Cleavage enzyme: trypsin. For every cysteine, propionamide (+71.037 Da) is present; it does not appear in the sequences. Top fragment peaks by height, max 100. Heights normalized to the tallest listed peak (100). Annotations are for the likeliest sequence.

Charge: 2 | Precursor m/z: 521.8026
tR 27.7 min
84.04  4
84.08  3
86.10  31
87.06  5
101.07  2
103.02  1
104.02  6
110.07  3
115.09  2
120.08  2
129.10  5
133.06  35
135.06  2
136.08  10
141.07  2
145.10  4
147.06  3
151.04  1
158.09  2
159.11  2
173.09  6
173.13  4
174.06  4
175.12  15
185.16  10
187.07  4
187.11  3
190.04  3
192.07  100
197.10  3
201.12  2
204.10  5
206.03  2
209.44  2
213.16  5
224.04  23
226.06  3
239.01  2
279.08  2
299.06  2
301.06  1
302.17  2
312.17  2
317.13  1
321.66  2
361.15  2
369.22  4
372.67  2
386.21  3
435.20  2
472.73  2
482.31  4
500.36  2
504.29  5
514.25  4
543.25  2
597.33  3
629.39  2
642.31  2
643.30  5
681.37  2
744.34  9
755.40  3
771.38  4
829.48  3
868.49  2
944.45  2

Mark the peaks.
175.12 [y1 +R] | 500.36 [y4 +VLL] | 629.39 [y5 +E] | 829.48 [y7 +AE] | 543.25 [b5] | 642.31 [b6 +V] | 321.66 [b6++] | 755.40 [b7 +L] | 868.49 [b8 +L] | 158.09 [y1-NH3] | 197.10 [b2-NH3] | 84.04 [imm(E-H2O)] | 86.10 [imm(L/I)]

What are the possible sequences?
1. GRAEEVLLR - 98%

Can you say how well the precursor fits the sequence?
Calculation gives m/z 521.8038, hence an error of -2.3 ppm.

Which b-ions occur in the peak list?
b5, b6, b7 and b8.

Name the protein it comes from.
Inactive tyrosine-protein kinase PEAK1 (Peak1, Q69Z38), residues 1011 to 1019.